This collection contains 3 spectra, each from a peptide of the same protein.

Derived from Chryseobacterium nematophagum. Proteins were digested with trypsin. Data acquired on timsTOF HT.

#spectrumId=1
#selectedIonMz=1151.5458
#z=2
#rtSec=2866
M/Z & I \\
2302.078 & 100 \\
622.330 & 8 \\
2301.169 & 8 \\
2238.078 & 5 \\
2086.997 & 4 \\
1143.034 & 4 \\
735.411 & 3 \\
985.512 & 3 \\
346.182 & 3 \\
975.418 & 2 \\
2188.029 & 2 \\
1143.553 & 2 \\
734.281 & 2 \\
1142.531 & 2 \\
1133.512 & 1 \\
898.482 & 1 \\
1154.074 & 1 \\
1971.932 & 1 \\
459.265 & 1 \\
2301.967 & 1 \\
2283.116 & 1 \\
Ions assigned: 346.182 [y3], 459.265 [y4], 622.330 [y5], 735.411 [y6], 898.482 [y7], 985.512 [y8], 1971.932 [y17], 2086.997 [y18], 2188.029 [y19], 734.281 [b7], 975.418 [b9], 1142.531 [prec-H2O++], 1143.034 [prec-NH3++], 2302.078 [prec]
Top candidate: NTN(deam)GQAM(ox)QIDNLSYIYLGNR
Chance of being right: 0.85
Alternative assignments: NTNGQ(deam)AM(ox)QIDNLSYIYLGNR (0.10)

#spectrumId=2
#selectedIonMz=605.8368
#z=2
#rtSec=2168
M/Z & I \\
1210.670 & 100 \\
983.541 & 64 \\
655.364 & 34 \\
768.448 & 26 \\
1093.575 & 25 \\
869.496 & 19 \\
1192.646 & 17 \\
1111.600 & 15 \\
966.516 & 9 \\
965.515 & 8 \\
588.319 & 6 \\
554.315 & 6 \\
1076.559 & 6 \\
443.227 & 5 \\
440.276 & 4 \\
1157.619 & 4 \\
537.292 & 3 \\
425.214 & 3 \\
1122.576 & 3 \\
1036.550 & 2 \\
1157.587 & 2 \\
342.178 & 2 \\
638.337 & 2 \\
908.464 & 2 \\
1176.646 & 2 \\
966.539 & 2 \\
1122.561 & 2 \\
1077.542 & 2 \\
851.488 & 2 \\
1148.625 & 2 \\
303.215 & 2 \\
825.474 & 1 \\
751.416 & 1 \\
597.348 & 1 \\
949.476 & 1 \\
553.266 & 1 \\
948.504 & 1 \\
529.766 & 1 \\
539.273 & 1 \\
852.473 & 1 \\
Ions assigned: 303.215 [y2], 440.276 [y3], 554.315 [y4], 655.364 [y5], 768.448 [y6], 869.496 [y7], 983.541 [y8], 1111.600 [y9], 342.178 [b3], 443.227 [b4], 908.464 [b8], 1036.550 [b9], 537.292 [y4-NH3], 638.337 [y5-NH3], 751.416 [y6-NH3], 851.488 [y7-H2O], 852.473 [y7-NH3], 966.516 [y8-NH3], 425.214 [b4-H2O], 1210.670 [prec]
Top candidate: VQNTITNHKR
Chance of being right: 0.99

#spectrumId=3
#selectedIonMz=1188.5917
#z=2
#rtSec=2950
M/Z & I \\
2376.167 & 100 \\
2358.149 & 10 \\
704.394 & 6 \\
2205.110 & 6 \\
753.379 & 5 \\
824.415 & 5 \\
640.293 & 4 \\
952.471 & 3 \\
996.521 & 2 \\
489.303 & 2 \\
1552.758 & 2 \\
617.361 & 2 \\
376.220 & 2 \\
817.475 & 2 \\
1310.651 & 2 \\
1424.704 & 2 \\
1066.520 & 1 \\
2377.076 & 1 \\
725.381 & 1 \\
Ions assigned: 376.220 [y3], 489.303 [y4], 617.361 [y5], 704.394 [y6], 817.475 [y7], 1310.651 [y11], 1424.704 [y12], 1552.758 [y13], 2205.110 [y19], 640.293 [b6], 753.379 [b7], 824.415 [b8], 952.471 [b9], 1066.520 [b10], 725.381 [a7], 2376.167 [prec]
Top candidate: GNPEEILAQNSYNELSQLQTK
Chance of being right: 0.99

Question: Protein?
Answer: RHS repeat-associated core domain-containing protein (D1632_15395, A0A3M7L9P9).

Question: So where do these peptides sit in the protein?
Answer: VQNTITNHKR (466-475), GNPEEILAQNSYNELSQLQTK (505-525), NTNGQAMQIDNLSYIYLGNR (651-670).

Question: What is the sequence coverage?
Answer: 51/1097 residues (5%).